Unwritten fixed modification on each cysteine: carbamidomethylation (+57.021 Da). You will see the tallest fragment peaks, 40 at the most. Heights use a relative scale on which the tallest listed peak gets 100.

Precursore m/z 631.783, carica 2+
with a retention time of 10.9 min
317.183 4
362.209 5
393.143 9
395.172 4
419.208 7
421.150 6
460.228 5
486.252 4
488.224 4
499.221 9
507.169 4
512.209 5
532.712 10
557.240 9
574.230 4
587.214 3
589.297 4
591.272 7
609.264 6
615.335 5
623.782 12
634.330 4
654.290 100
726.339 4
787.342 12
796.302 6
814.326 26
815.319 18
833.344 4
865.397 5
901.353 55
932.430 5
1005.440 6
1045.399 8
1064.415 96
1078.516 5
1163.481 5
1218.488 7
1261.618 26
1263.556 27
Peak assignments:
* 362.21 = b3
* 421.15 = int. CPY
* 532.71 = y8++
* 557.24 = y4
* 609.26 = b5
* 654.29 = y5
* 796.30 = y6-H2O
* 814.33 = y6
* 901.35 = y7
* 1064.42 = y8
* 1163.48 = y9
Leading candidate: VVYSCPYCSK, 0.99
Modifications: only the fixed ones
Molecular formula: C55H83N13O17S2
Matched intensity: 60%
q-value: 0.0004
Precursor neutral mass: 1261.551 Da

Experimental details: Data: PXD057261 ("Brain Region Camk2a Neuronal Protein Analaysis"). The sample analysed here came from Mus musculus. Sample details: extract: BONCAT-labelled protein enrichment (DBCO beads). The proteins had been digested by trypsin. Analysis was carried out on timsTOF Pro.